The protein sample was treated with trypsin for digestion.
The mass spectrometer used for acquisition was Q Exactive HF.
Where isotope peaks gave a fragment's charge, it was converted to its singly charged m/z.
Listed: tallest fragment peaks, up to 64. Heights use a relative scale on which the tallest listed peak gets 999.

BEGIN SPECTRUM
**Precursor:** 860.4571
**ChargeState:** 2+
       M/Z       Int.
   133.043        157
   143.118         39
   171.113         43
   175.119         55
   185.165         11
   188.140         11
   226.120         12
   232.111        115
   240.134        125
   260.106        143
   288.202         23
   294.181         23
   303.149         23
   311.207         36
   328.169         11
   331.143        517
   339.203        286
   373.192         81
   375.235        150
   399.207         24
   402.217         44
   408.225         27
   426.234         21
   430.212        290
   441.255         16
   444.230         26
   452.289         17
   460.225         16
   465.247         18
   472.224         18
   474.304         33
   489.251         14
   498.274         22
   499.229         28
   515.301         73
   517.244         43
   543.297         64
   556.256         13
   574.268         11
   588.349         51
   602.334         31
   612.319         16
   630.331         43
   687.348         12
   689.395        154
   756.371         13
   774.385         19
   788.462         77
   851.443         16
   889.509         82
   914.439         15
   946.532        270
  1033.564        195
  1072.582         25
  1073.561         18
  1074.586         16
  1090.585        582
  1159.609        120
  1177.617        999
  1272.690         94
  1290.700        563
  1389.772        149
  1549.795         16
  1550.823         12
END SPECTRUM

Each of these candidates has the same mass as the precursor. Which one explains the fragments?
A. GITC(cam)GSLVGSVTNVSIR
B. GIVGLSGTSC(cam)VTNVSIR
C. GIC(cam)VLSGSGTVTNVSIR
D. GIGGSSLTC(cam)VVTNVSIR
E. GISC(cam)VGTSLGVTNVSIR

Result: C, GIC(cam)VLSGSGTVTNVSIR.

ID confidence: high, 99%
Fragment ions: 133.04 (C(cam) immonium), 143.12 (a2), 171.11 (b2), 175.12 (y1), 232.11 (internal C(cam)V-28), 260.11 (internal C(cam)V), 288.20 (y2), 303.15 (a3), 331.14 (b3), 373.19 (internal IC(cam)V), 375.24 (y3), 402.22 (a4), 430.21 (b4), 460.23 (internal C(cam)VLS), 474.30 (y4), 515.30 (a5), 543.30 (b5), 588.35 (y5), 602.33 (a6), 612.32 (b6-18), 630.33 (b6), 687.35 (b7), 689.40 (y6), 756.37 (b8-18), 774.39 (b8), 788.46 (y7), 889.51 (y8), 914.44 (b10-18), 946.53 (y9), 1033.56 (y10), 1072.58 (y11-18), 1073.56 (y11-17), 1090.59 (y11), 1159.61 (y12-18), 1177.62 (y12), 1272.69 (y13-18), 1290.70 (y13), 1389.77 (y14), 1549.80 (y15)